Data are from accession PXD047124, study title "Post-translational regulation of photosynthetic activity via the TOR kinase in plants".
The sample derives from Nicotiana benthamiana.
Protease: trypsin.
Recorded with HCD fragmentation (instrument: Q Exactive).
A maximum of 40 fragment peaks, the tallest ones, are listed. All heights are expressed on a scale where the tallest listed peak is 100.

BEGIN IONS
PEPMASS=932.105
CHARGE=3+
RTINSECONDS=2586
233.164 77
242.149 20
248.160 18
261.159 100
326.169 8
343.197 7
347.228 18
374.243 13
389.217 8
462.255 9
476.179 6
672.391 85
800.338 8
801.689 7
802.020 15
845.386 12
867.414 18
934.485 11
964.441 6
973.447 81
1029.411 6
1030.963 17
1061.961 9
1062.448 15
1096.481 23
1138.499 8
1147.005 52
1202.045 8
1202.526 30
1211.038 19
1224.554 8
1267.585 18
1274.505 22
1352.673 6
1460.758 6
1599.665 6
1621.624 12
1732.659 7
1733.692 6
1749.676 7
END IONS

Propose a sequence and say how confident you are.
LFIQTMDPDHEDRFDFDPLDVTK
ID confidence: 99%

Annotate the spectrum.
233.164 a(2); 242.149 int. IQ; 248.160 y(2); 261.159 b(2); 326.169 int. DPL; 343.197 int. IQT; 347.228 y(3); 374.243 b(3); 389.217 int. FIQ; 462.255 y(4); 476.179 int. QTMD; 672.391 y(6); 845.386 y(21)^3+; 867.414 y(14)^2+; 934.485 y(8); 964.441 y(16)-H2O^2+; 973.447 y(16)^2+; 1030.963 y(17)^2+; 1061.961 b(17)^2+; 1096.481 y(18)^2+; 1138.499 y(19)-NH3^2+; 1147.005 y(19)^2+; 1202.526 y(20)-NH3^2+; 1211.038 y(20)^2+; 1267.585 y(21)^2+; 1352.673 y(11)